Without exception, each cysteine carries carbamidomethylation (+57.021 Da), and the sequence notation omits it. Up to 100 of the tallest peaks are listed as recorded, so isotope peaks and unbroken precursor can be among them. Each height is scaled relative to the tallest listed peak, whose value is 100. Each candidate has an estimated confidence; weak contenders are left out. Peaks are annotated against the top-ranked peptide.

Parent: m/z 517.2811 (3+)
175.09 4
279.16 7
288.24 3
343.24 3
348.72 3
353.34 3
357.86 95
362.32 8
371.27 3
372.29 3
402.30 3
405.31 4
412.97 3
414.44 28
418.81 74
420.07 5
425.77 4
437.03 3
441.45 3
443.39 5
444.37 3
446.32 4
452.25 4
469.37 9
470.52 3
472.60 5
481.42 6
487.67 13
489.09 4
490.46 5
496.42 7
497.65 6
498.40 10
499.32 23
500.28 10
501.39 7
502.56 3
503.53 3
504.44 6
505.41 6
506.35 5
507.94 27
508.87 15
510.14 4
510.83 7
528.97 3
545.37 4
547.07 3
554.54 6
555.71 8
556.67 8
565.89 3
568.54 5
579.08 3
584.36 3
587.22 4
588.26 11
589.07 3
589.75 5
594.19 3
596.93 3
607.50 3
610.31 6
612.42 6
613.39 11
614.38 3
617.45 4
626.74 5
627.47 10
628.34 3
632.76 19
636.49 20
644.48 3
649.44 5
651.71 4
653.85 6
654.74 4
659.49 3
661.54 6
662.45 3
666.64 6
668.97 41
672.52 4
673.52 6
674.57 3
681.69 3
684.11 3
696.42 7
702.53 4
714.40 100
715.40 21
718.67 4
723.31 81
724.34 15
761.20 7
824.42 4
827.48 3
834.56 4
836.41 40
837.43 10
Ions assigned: 279.16 (b2); 357.86 (y7^2); 402.30 (y4); 414.44 (y8^2); 418.81 (b7^2); 588.26 (y11^2); 610.31 (b5); 617.45 (y6); 627.47 (y12-H2O^2); 636.49 (y12^2); 714.40 (y7); 715.40 (y7 M+1); 723.31 (b6); 724.34 (b6 M+1); 827.48 (y8); 836.41 (b7); 837.43 (b7 M+1)
Suggested sequence: YDPAYLLPSQIAAK (99%)
Explained intensity: 51%
Cleavages seen: 7 of 13
Residues the ladder does not order: Y1-D2, A4-Y5, S9-Q10, I11-K14

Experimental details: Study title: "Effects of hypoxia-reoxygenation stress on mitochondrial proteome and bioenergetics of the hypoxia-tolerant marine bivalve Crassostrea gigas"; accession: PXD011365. The biological material was derived from Magallana gigas. Recorded for this sample: material: gill mitochondria; extract: phosphoprotein-enriched mitochondrial proteins. For digestion, trypsin was used. Expect fragment mass errors of up to 0.5 m/z.